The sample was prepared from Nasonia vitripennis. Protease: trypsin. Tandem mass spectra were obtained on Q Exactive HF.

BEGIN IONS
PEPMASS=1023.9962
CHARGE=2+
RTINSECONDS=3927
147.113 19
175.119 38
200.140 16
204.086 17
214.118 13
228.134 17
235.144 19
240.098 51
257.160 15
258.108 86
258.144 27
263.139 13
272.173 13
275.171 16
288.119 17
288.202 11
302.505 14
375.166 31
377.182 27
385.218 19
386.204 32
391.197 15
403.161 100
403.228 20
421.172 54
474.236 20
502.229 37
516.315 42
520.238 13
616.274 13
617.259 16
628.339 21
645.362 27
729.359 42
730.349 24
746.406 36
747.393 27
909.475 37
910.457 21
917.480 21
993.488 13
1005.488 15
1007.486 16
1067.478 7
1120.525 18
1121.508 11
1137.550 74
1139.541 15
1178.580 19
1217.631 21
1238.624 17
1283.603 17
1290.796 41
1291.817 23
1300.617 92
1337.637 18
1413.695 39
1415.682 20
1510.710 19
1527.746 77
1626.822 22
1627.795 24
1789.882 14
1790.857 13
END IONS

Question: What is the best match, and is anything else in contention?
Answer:
1) EQYVNLYNNYTELQQK (99%)

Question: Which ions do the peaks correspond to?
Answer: 403.161 is b3-H2O, 1300.617 is y10, 258.108 is b2, 1527.746 is y12, 1137.550 is y9, 421.172 is b3, 240.098 is b2-H2O, 729.359 is b6-H2O, 516.315 is y4, 1413.695 is y11, 502.229 is b4-H2O, 909.475 is y7, 746.406 is y6, 386.204 is y3-NH3, 258.144 is y2-NH3, 645.362 is y5, 377.182 is int YVN, 730.349 is b6-NH3, 1626.822 is y13, 628.339 is y5-NH3, 403.228 is y3, 235.144 is int YV-CO, 1510.710 is y12-NH3, 385.218 is y3-H2O, 147.113 is y1, 1283.603 is y10-NH3, 228.134 is int NL, 275.171 is y2, 617.259 is b5-NH3, 200.140 is int NL-CO, 391.197 is int QYV, 1005.488 is y8-H2O, 257.160 is y2-H2O, 1789.882 is y14, 214.118 is int VN, 616.274 is b5-H2O, 520.238 is b4, 263.139 is int YV, 1121.508 is b9-NH3

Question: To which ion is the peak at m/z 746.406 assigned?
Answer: The ion y6 gives the peak at m/z 746.406; it corresponds to the last 6 residues (TELQQK), charge 1+.

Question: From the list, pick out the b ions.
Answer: b2, b3 and b4.

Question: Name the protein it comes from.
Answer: Ankyrin repeat and FYVE domain-containing protein 1 (100119128, A0A7M7IPU0), residues 19 to 34.

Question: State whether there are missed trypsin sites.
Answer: There are none.